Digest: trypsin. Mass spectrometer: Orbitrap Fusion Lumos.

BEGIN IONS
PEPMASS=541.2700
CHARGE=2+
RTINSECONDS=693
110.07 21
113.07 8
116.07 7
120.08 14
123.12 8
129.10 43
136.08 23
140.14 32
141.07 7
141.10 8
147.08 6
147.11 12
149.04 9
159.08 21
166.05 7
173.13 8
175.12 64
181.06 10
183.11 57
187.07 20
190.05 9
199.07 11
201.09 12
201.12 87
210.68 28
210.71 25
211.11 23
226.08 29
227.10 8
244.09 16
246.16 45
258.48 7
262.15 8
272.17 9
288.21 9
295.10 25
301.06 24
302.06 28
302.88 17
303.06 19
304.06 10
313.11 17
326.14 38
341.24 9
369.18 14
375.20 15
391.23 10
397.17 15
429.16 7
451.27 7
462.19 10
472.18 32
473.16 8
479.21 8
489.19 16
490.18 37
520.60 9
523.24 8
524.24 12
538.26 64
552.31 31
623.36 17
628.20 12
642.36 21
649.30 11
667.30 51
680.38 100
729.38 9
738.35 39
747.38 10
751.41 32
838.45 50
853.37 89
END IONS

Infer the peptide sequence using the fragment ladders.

The precursor ion (m/z 541.2700, charge 2+) has a neutral mass of 1080.525 Da.

y series | from C-terminus | start H2O + H+ (19.018):
y1 175.12: +156.10 = R
y2 288.21: +113.09 = L/I
y3 451.27: +163.06 = Y
y4 552.31: +101.04 = T
y5 623.36: +71.05 = A
y6 680.38: +57.02 = G
y7 751.41: +71.03 = A
y8 838.45: +87.04 = S
Final y -> MH+: 243.08 = a gap that may be D + Q, or E + N, or G + W (this step gives no order)

Sequence with mass gaps: {243.08}SAGATYLR. L stands for leucine or isoleucine, which have the same mass.

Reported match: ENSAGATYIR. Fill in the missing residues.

243.08 = EN (calculated 243.086)
Calculated mass 1080.520 Da; observed 1080.525 Da.

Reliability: secure, 99%
Identified fragments: y1 at 175.12, y2 at 288.21, y3 at 451.27, y4 at 552.31, y5 at 623.36, y6 at 680.38, y7 at 751.41, y8 at 838.45, b2 at 244.09, b2-H2O at 226.08, b3-H2O at 313.11, Imm-Y at 136.08